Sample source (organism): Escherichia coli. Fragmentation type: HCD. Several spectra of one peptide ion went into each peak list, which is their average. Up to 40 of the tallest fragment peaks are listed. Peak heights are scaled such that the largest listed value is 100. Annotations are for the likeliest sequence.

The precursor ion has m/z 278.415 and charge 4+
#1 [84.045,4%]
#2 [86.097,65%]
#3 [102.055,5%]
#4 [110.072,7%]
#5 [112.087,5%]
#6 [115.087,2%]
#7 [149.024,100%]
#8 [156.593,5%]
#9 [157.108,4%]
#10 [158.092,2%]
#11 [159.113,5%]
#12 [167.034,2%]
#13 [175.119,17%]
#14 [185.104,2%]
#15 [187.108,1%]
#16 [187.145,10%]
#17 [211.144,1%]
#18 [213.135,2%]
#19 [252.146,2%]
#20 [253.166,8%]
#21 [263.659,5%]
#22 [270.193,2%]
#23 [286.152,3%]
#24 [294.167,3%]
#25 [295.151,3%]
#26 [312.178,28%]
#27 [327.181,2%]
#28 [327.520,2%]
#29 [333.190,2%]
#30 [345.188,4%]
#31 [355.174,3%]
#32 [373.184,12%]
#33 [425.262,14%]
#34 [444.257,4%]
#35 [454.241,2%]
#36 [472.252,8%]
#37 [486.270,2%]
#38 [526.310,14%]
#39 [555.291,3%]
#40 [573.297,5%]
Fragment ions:
175.119	y1
312.178	y2
156.593	y2²⁺
425.262	y3
213.135	y3²⁺
526.310	y4
263.659	y4²⁺
333.190	y8³⁺
270.193	b2
486.270	b4
157.108	y1-H2O
158.092	y1-NH3
294.167	y2-H2O
295.151	y2-NH3
253.166	b2-NH3
159.113	internal SV-CO
187.108	internal SV
286.152	internal RE
355.174	internal RES-H2O
373.184	internal RES
472.252	internal RESV
84.045	imm E-H2O
86.097	imm L/I
102.055	imm E
110.072	imm H
112.087	imm R-NH3
Rank 1: IRESVTIHR
ID confidence: almost certain
Molecular formula: C47H83N17O14
From protein: Acyl-[acyl-carrier-protein]--UDP-N-acetylglucosamine O-acyltransferase (lpxA, P0A722)
Protein's organism: Escherichia coli
Order not fixed by the main ion series: E3-S4